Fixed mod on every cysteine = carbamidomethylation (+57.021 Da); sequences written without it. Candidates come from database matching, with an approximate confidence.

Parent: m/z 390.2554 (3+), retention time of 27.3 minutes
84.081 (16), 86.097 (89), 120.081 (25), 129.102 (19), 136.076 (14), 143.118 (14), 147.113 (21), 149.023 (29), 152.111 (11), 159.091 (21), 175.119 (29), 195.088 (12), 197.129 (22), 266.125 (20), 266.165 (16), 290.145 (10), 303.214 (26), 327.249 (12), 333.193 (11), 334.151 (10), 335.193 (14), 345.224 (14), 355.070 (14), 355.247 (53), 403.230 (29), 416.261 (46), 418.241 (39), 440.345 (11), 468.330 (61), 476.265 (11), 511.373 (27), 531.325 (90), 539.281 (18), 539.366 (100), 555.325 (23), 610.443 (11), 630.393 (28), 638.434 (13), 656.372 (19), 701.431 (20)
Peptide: RVVLAVLDRK [very high]
Modified residues: none
Elemental formula: C52H97N17O13
Theoretical neutral mass: 1167.7452 Da
Explained intensity: 64%
Backbone bonds with an ion: 7 of 9
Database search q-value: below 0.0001
Protein: Protein translocase subunit SecA (secA, Q0RR55)
What each peak is: immonium K-NH3 = 84.081, immonium L/I = 86.097, b2-NH3²⁺ = 120.081, y1-H2O = 129.102, y1 = 147.113, y2²⁺ = 152.111, y4²⁺ = 266.165, y2 = 303.214, a3 = 327.249, b3 = 355.247, y3 = 418.241, b4 = 468.330, a5 = 511.373, y4 = 531.325, b5 = 539.366, a6 = 610.443, y5 = 630.393, b6 = 638.434, y6 = 701.431
Probable co-eluting peptide: RVLADTVAAVR/3 at m/z 390.90, with y1 = 175.119, y3 = 345.224, y4 = 416.261, b5 = 555.325, b6 = 656.372

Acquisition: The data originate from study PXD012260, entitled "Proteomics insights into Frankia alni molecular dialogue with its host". Sample origin: Frankia alni ACN14a. Experimental condition: strain: ACN14a. Protein digestion was performed with trypsin. Recorded on Q Exactive.